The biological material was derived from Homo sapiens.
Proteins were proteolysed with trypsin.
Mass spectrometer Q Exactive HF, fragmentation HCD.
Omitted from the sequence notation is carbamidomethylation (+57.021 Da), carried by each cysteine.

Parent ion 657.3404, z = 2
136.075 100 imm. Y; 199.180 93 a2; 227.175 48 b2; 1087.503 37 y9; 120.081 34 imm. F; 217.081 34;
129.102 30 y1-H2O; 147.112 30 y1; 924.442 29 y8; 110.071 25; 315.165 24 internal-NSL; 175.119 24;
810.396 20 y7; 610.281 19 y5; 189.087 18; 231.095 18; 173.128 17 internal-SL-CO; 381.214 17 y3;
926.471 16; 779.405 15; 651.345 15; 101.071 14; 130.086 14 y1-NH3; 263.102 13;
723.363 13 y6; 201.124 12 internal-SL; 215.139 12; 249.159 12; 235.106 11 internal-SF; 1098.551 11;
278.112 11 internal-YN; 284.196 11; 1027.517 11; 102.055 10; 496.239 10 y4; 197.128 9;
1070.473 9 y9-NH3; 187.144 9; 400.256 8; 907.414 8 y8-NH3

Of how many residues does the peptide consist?
11 amino acid residues.

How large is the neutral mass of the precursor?
M = (m/z − 1.00728) × 2 = 1312.666 Da.

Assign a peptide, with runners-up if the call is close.
ILYNSLNDSFK [0.99]
Likely co-fragmented peptide: SEATFQFTVER (2+), giving 175.119 y1, 217.081 b2, 651.345 y5, 779.405 y6, 926.471 y7, 1027.517 y8, 1098.551 y9